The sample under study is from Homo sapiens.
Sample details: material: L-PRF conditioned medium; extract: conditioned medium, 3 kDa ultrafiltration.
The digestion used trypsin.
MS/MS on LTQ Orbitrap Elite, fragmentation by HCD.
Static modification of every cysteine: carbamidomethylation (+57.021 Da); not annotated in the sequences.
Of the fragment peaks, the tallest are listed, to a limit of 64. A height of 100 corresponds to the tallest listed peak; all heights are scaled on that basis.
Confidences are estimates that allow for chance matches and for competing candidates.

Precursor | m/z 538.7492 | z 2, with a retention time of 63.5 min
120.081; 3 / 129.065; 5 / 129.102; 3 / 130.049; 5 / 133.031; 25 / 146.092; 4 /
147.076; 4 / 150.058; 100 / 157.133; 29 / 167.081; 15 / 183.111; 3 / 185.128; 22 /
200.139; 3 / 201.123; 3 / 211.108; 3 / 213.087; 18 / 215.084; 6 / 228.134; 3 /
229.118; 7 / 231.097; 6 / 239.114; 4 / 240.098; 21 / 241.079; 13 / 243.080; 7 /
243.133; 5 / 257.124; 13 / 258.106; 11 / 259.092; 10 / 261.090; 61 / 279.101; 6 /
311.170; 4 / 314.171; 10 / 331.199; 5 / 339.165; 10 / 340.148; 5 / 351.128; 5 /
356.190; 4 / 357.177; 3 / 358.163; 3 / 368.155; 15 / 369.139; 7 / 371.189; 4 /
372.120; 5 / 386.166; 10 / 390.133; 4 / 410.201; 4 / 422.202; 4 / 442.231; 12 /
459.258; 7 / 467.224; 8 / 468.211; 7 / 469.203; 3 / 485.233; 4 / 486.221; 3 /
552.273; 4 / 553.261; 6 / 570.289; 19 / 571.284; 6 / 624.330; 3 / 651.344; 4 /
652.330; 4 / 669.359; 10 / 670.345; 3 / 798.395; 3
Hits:
* ALEQQVEEM (prob. 0.99)
Cleavages seen: 7 of 8 | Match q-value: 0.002 | Specificity: one end was not made by the enzyme | Residues the ladder does not order: A1-L2
Peak labels:
150.06 → y1
157.13 → a2
185.13 → b2
200.14 → internal QV-CO
201.12 → internal VE-CO
211.11 → internal VE-H2O
228.13 → internal QV
229.12 → internal VE
231.10 → internal EE-CO
240.10 → internal EQ-H2O
243.13 → internal LE
257.12 → internal QQ
258.11 → internal EQ
259.09 → internal EE
261.09 → y2-H2O
279.10 → y2
314.17 → b3
339.17 → internal QVE-H2O
340.15 → internal VEE-H2O
357.18 → internal QVE
358.16 → internal VEE
368.16 → internal EQQ-H2O
386.17 → internal EQQ
390.13 → y3-H2O
442.23 → b4
485.23 → internal EQQV
486.22 → internal QVEE
552.27 → b5-H2O
553.26 → b5-NH3
570.29 → b5
651.34 → b6-H2O
652.33 → b6-NH3
669.36 → b6
798.40 → b7